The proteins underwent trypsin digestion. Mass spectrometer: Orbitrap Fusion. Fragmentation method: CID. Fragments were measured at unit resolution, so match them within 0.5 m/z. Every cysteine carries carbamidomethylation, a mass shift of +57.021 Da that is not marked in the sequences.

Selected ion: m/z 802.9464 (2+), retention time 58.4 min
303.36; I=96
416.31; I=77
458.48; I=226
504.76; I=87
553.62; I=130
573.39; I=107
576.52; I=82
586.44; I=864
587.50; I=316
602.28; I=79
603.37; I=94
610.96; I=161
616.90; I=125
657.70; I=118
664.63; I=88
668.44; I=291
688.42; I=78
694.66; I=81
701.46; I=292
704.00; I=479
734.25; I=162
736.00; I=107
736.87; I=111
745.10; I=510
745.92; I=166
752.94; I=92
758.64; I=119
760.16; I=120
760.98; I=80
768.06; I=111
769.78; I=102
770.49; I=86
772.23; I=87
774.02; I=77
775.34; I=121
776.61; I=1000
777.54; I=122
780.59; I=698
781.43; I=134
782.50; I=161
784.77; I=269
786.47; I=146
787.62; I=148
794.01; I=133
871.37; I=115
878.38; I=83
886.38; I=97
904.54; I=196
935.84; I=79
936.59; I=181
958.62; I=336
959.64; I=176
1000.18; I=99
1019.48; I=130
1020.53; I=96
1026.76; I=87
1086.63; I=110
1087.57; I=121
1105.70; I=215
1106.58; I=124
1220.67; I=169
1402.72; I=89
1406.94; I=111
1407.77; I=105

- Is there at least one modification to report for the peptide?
  No, nothing to report.

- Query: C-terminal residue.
  The residue is lysine (K).

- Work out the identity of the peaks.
  303.36 = y2 +RK, 416.31 = y3 +I, 586.44 = y5 +GI, 701.46 = y6 +D, 958.62 = y9 +SAV, 1105.70 = y10 +F, 553.62 = y10^2, 1220.67 = y11 +D, 610.96 = y11^2, 668.44 = y12^2 +D, 704.00 = y13^2 +A, 734.25 = b7, 904.54 = b9 +AV, 1019.48 = b10 +D, 782.50 = y7-18, 886.38 = b9-18, 794.01 = precursor-18^2, 587.50 = y5 M+1, 959.64 = y9 M+1, 1020.53 = b10 M+1, 1106.58 = y10 M+1

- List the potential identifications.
  VVADDFSAVDGIIRK (99%)

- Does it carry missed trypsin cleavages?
  Missed after R14; count 1.

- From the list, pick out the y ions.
  y2, y3, y5, y6, y9, y10, y11, y12 and y13.